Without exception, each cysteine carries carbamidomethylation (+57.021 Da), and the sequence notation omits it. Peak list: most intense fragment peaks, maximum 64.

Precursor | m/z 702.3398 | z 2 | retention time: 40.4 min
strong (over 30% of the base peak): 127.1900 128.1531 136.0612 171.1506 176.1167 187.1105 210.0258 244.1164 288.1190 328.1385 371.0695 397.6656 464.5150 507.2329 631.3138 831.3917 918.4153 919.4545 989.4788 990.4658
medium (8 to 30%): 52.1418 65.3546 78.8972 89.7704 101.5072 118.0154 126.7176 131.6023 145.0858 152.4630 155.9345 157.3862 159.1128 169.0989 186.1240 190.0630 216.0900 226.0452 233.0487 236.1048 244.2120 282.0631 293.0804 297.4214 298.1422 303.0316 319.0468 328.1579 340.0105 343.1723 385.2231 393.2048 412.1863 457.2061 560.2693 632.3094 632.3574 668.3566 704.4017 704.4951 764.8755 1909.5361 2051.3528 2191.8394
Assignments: y(5) at 560.2693, y(6) at 631.3138, y(8) at 831.3917, y(9) at 918.4153, y(10) at 989.4788, b(2) at 187.1105, y(3)-NH3 at 343.1723, b(2)-H2O at 169.0989, a(2) at 159.1128, EAS internal at 288.1190
Assignment: SVVEASEAAAEQGR
Conf.: 90%
Alternative assignments: none found
Modified residues: none
Calculated mass: 1402.6688 Da
Precursor error: -2.7 ppm
Source protein: Uncharacterized protein (CHLRE_01g005813v5, A0A2K3E526)
Protein's organism: Chlamydomonas reinhardtii
Order not shown by the fragments: S1-V2, V3-E4, E7-A8, A10-R14

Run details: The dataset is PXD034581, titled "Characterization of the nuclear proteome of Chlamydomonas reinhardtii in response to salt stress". Species sampled: Chlamydomonas reinhardtii. Conditions of this sample: strain: CC-503 cw92 mt+; material: cells; extract: nuclear proteins; medium: TAP medium; time: 24 h. Digested with trypsin. Which instrument? maXis.